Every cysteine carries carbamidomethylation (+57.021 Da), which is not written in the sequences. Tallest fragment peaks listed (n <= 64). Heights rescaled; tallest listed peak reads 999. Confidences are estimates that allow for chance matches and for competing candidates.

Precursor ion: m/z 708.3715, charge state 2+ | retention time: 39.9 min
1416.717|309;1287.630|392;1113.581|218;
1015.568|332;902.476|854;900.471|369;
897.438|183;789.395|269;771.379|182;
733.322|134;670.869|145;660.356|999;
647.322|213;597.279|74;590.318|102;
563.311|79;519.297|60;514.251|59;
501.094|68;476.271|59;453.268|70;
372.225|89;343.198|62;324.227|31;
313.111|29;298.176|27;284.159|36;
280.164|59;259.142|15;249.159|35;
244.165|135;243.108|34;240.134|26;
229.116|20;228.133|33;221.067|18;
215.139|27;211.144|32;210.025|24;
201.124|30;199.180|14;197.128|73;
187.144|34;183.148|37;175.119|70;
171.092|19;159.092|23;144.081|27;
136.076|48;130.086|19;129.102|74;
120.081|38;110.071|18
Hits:
#1 KTGTGFSFAFGAPK (probable)
Modified residues: none; Monoisotopic mass: 1414.7245 Da; Mass error: +2.8 ppm; Matched intensity: 18%; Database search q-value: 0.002; Protein match: Uncharacterized protein (CHLRE_02g081250v5, A0A2K3E0L8); Protein positions: 385-398; Protein's organism: Chlamydomonas reinhardtii; Measured neutral mass: 1414.728 Da
Fragment assignments: {"120.08": "imm F", "129.10": "y1-H2O", "130.09": "y1-NH3", "244.17": "y2", "298.18": "y3-NH3", "372.23": "y4", "514.25": "b10-NH3++", "519.30": "y5", "590.32": "y6", "897.44": "b9", "1287.63": "y13"}

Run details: The sample comes from Chlamydomonas reinhardtii. Sample details: material: cells, membrane-enriched pellet; treatment: UV-B; time: 16 h; medium: High Salt Medium. Cleavage enzyme: trypsin. Source instrument: Q Exactive HF.